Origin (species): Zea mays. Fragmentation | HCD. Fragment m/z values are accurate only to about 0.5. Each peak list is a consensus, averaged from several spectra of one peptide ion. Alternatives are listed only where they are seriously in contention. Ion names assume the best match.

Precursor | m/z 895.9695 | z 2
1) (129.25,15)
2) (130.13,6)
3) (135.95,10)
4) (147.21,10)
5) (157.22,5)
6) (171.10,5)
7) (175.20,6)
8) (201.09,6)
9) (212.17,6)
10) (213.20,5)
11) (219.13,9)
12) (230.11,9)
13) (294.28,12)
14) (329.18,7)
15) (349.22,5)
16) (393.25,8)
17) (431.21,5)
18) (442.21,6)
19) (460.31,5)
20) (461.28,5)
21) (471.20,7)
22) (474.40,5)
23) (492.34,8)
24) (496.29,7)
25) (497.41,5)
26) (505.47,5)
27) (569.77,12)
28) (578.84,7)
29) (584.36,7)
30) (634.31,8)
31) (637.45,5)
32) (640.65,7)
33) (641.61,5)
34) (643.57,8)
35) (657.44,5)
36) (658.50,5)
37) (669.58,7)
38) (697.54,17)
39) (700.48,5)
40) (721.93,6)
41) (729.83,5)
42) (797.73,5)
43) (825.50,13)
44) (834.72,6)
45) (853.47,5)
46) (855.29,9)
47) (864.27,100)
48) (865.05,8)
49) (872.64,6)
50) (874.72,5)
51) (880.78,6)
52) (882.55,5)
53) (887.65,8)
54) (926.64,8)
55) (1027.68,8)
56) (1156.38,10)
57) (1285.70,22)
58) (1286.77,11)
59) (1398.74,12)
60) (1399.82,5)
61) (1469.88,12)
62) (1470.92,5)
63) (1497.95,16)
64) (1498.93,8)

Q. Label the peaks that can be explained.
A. 147.21 (y1) | 294.28 (y2) | 393.25 (y3) | 471.20 (b4) | 584.36 (b5) | 697.54 (b6) | 825.50 (b8) | 926.64 (b9) | 1027.68 (b10) | 1285.70 (b12) | 643.57 (b12²⁺) | 1398.74 (b13) | 1497.95 (b14) | 669.58 (a6) | 1469.88 (a14) | 129.25 (a1 or y1-H2O) | 1286.77 (b12 M+1) | 1399.82 (b13 M+1) | 1498.93 (b14 M+1)

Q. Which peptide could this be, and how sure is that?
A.
  RANEIIGATTEELVM[+15.9949]K	high, 99%

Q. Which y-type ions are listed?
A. y1, y2 and y3.

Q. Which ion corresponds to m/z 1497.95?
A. It is b14 at m/z 1497.95: the first 14 residues (RANEIIGATTEELV), charge 1+.